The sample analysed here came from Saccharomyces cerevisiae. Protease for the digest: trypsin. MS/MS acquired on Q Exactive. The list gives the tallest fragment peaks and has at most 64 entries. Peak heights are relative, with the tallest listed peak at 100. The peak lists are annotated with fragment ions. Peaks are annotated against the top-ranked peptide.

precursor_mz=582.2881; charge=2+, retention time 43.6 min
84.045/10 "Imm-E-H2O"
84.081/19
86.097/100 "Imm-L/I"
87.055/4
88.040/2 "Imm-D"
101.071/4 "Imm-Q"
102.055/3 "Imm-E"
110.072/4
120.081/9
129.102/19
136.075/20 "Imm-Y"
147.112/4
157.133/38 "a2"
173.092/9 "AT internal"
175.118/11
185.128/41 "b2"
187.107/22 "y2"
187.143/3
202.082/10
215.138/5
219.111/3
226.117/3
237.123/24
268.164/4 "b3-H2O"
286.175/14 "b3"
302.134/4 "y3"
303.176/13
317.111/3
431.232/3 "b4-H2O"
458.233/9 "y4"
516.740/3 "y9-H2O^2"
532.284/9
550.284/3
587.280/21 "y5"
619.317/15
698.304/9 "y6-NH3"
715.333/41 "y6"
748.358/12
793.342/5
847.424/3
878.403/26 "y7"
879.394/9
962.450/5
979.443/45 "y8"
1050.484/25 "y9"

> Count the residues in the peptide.
10 amino acid residues.

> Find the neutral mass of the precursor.
The value is 1162.562 Da, the product of (m/z − 1.00728) and 2.

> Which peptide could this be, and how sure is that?
IATYQERDPA (0.99)

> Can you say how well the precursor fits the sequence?
Calculated m/z: 582.2882; error: -0.2 ppm.